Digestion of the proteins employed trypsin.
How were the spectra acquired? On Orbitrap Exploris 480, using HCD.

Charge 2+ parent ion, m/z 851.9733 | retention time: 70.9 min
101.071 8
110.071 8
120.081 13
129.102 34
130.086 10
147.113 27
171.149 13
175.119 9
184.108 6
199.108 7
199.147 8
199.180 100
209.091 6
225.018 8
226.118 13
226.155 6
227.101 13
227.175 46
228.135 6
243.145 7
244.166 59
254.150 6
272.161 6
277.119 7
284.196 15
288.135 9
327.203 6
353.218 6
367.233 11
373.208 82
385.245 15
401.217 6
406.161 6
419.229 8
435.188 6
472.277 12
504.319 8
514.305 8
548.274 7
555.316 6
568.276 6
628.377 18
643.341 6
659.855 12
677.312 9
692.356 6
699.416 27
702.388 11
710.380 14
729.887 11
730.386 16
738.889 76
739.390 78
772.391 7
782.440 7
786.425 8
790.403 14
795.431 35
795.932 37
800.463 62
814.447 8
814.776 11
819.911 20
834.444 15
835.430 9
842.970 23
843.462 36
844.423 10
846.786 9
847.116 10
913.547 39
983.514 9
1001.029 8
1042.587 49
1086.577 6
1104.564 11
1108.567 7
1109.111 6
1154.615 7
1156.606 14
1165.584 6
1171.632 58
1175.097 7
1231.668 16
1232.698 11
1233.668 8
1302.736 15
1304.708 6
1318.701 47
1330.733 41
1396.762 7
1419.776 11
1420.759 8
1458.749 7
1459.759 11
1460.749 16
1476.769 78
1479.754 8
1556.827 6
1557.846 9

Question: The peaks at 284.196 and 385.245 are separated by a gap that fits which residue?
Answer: Gap of 101.049 observed, consistent with residue mass 101.048 for threonine (T).

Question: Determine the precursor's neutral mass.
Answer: Subtract 1.00728 from the m/z and multiply the result by 2: 1701.932 Da.

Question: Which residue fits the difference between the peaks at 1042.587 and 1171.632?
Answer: A residue mass of 129.043, that of glutamate (E), matches the observed gap of 129.045.

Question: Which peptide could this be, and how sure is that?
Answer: IIGTFEEITARVPEK
Certainty: confident, 99%

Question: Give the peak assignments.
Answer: {"147.113": "y1", "373.208": "y3", "472.277": "y4", "628.377": "y5", "699.416": "y6", "800.463": "y7", "913.547": "y8", "1042.587": "y9", "1171.632": "y10", "1318.701": "y11", "659.855": "y11²⁺", "710.380": "y12²⁺", "1476.769": "y13", "738.889": "y13²⁺", "795.431": "y14²⁺", "227.175": "b2", "284.196": "b3", "385.245": "b4", "790.403": "b7", "1231.668": "b11", "1330.733": "b12", "1556.827": "b14", "129.102": "y1-H2O", "130.086": "y1-NH3", "1154.615": "y10-NH3", "1458.749": "y13-H2O", "729.887": "y13-H2O²⁺", "786.425": "y14-H2O²⁺", "367.233": "b4-H2O", "514.305": "b5-H2O", "643.341": "b6-H2O", "772.391": "b7-H2O", "199.180": "a2", "1302.736": "a12", "842.970": "p-H2O²⁺", "843.462": "p-NH3²⁺", "199.108": "int PE-CO", "209.091": "int PE-H2O", "227.101": "int PE", "254.150": "int IGT-H2O", "272.161": "int IGT", "277.119": "int FE", "406.161": "int FEE", "419.229": "int IGTF", "435.188": "int GTFE", "120.081": "F immonium", "730.386": "y13-H2O²⁺ 13C", "739.390": "y13²⁺ 13C", "795.932": "y14²⁺ 13C", "1459.759": "y13-H2O 13C"}

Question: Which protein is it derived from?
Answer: Large ribosomal subunit protein uL2 (rplB, A0A139L2U1, Bacteroides intestinalis), residues 17 to 31.

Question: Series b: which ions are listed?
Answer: b2, b3, b4, b7, b11, b12 and b14.